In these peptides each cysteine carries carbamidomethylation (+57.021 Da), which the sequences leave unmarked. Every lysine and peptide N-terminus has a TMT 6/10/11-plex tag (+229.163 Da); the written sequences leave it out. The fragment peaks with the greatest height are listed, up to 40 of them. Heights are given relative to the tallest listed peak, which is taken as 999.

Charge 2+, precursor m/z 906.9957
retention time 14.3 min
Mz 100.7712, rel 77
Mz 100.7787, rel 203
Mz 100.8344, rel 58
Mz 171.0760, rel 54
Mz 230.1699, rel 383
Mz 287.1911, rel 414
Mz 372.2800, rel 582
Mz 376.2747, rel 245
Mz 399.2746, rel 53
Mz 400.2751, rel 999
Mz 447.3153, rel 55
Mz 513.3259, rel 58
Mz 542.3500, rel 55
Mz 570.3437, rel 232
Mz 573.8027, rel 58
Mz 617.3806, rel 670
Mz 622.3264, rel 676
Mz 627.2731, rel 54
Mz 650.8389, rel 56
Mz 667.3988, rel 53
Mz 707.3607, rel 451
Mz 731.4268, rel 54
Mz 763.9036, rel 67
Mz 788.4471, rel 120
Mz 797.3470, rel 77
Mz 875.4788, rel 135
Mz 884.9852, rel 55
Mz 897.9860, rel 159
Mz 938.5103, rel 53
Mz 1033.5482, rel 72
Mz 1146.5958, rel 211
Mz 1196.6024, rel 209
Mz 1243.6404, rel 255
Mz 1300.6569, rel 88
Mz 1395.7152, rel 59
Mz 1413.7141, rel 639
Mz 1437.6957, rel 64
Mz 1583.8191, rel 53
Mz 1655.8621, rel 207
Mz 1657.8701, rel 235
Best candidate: GLP[Oxidation]GPP[Oxidation]GTSGNP[Oxidation]GAK
Estimated probability: 75%
Alternative assignments: none
Precursor neutral mass: 1811.977 Da
Fragment annotation: 400.2751: b2+ | 622.3264: y11++ | 617.3806: y4+ | 1413.7141: y13+ | 372.2800: a2+ | 707.3607: y13++ | 287.1911: b1+ | 230.1699: cleaved tag | 1243.6404: y11+ | 376.2747: y1+ | 570.3437: b4+ | 1146.5958: y10+ | 1196.6024: b11+ | 897.9860: precursor-H2O++ | 875.4788: y7+ | 788.4471: y6+ | 1300.6569: y12+ | 1033.5482: y9+ | 763.9036: y14++ | 1437.6957: b14+ | 1395.7152: y13-H2O+ | 573.8027: y10++ | 513.3259: b3+ | 650.8389: y12++ | 542.3500: a4+ | 447.3153: y2+ | 731.4268: y5+ | 171.0760: internal P[Oxidation]G | 938.5103: b8+ | 667.3988: b5+

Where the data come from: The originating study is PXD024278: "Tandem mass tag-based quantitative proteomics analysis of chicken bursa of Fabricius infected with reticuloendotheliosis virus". Sample organism: Gallus gallus. Sample conditions: strain: specific-pathogen-free chicken; material: bursa of Fabricius; fraction: 8. The protein sample was treated with trypsin for digestion. Peptides were fragmented with HCD and the spectra were recorded on Q Exactive Plus.